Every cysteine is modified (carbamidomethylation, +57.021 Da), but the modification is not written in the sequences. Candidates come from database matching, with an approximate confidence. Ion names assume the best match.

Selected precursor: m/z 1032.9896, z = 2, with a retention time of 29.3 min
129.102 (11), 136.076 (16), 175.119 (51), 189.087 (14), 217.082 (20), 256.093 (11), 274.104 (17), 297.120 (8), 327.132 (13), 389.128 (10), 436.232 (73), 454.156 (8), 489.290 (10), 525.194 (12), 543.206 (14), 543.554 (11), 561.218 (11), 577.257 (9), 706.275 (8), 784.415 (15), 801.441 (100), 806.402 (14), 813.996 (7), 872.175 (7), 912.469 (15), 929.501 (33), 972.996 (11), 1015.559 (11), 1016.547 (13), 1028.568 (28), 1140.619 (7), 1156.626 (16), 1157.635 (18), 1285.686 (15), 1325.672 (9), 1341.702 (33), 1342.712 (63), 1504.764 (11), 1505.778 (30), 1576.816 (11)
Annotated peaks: 175.119 y1 +R | 489.290 y3 +WK | 801.441 y6 +PNT | 929.501 y7 +Q | 1028.568 y8 +V | 1156.626 y9 +Q | 1341.702 y11 +GQ | 1504.764 y12 +Y | 217.082 b2 +SE | 274.104 b3 +G | 389.128 b4 +D | 561.218 b6 +TA | 784.415 y6-NH3 | 912.469 y7-NH3 | 256.093 b3-H2O | 543.206 b6-H2O | 706.275 b7-H2O | 189.087 a2 | 136.076 imm. Y | 1157.635 y9 iso1
Leading candidate: SEGDTAYGQQVQPNTWKR
Posterior probability: 99%
PTMs: none | Formula: C88H133N27O31 | Calculated mass: 2063.9661 Da | Cleavages seen: 11 of 17 | From protein: Lipoma-preferred partner homolog (Lpp, Q8BFW7) | Location: 312-329 | Observed mass: 2063.965 Da

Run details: The biological source of the sample is Mus musculus. Conditions of this sample: material: keratinocytes; genotype: Cre-inducible TurboID-MAP3K1 transgenic. The proteins had been digested by trypsin. Acquisition: HCD on Orbitrap Eclipse.